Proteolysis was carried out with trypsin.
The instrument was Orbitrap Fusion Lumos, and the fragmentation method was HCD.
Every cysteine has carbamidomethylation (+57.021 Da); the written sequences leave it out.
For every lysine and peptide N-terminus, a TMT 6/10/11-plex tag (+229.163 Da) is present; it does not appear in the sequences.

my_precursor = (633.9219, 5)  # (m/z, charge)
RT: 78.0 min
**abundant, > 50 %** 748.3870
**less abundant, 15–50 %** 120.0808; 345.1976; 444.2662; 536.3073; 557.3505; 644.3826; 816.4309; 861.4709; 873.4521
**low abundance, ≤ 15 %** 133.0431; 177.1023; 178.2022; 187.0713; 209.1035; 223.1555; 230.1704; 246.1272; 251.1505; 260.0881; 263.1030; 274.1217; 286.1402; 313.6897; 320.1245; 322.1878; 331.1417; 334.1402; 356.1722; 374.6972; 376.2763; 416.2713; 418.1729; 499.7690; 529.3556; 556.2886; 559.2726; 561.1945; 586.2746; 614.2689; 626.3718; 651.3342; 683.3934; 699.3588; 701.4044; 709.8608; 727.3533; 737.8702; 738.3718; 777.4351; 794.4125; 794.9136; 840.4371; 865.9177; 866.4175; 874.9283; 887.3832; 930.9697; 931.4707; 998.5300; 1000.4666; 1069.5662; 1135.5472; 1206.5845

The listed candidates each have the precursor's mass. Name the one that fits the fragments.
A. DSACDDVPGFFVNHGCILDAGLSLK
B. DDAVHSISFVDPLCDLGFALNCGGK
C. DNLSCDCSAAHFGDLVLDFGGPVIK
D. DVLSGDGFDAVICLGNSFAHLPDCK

(D)
Matched fragment ions of the b and y series: 2 for A, 2 for B, 2 for C and 21 for D.

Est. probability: 99%
Fragment assignments:
120.0808 → Imm-F
133.0431 → Imm-C(cam)
187.0713 → internal DA
209.1035 → internal AH
223.1555 → internal HL-CO
230.1704 → whole tag
246.1272 → internal IC-CO
251.1505 → internal HL
260.0881 → internal SGD
263.1030 → internal FD
274.1217 → internal IC
286.1402 → internal DAV
320.1245 → internal DGF
322.1878 → internal AHL
331.1417 → internal CLG
334.1402 → internal FDA
345.1976 → b1
356.1722 → internal FAH
374.6972 → y4(2+)
376.2763 → y1
416.2713 → a2
444.2662 → b2
499.7690 → y6(2+)
529.3556 → a3
536.3073 → y2
557.3505 → b3
626.3718 → b4-H2O
644.3826 → b4
651.3342 → y3
683.3934 → b5-H2O
701.4044 → b5
737.8702 → y11(2+)
738.3718 → y11(2+) iso1
748.3870 → y4
794.4125 → y12(2+)
794.9136 → y12(2+) iso1
816.4309 → b6
861.4709 → y5
865.9177 → y13-NH3(2+)
866.4175 → y13-NH3(2+) iso1
873.4521 → b7
930.9697 → y14(2+)
931.4707 → y14(2+) iso1
998.5300 → y6
1069.5662 → y7
1135.5472 → b9
1206.5845 → b10